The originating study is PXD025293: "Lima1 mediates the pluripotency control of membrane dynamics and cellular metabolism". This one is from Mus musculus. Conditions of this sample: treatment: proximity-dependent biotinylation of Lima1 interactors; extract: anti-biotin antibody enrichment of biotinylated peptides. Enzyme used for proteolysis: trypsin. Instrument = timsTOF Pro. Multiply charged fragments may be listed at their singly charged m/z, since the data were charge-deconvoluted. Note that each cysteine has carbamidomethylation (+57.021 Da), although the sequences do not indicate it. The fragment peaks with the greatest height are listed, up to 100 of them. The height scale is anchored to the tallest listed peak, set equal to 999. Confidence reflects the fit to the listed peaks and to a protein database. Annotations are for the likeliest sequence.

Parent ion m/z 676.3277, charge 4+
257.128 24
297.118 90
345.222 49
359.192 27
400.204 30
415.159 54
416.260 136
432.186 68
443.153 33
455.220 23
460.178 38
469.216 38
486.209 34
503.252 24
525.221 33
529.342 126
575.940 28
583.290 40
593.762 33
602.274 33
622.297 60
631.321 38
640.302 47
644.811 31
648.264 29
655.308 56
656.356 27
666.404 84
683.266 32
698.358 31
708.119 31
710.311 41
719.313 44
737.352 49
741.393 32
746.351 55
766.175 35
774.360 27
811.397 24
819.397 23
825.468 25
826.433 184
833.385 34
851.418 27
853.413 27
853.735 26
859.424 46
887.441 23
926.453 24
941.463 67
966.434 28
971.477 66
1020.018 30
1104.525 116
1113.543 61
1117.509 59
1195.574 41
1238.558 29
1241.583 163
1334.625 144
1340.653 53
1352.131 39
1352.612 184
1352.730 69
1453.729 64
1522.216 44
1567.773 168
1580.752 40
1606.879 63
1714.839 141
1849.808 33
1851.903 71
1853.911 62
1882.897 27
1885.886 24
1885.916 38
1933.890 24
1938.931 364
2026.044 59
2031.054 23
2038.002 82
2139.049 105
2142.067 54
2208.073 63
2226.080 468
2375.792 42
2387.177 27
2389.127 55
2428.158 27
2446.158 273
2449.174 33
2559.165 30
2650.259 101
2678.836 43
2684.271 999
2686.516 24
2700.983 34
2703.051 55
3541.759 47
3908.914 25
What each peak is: 345.22 y3 +AVR; 416.26 y4 +A; 529.34 y5 +L; 666.40 y6 +H; 826.43 y7 +C; 941.46 y8 +D; 1104.53 y9 +Y; 1241.58 y10 +H; 1340.65 y11 +V; 1453.73 y12 +I; 1567.77 y13 +N; 1714.84 y14 +F; 1851.90 y15 +H; 926.45 y15++; 1938.93 y16 +S; 2038.00 y17 +V; 2139.05 y18 +T; 2226.08 y19 +S; 1113.54 y19++; 2389.13 y20 +Y; 2446.16 y21 +G; 2208.07 y19-H2O; 2428.16 y21-H2O; 297.12 b3-NH3; 460.18 b4-NH3; 648.26 b6-NH3; 746.35 b7-H2O; 833.39 b8-H2O; 486.21 b9-NH3++; 1117.51 b10-H2O; 1580.75 b14-H2O
Plausible peptides:
1. QQGYSTVSHFNIVHYDCHLAAVR [99%]
Calculated mass: 2701.2820 Da; Mass error: -0.1 ppm; Protein match: E3 ubiquitin-protein ligase UBR4 (Ubr4, A2AN08); Position in protein: 4871-4893; Organism: Mus musculus; Order taken from the database: A21-R23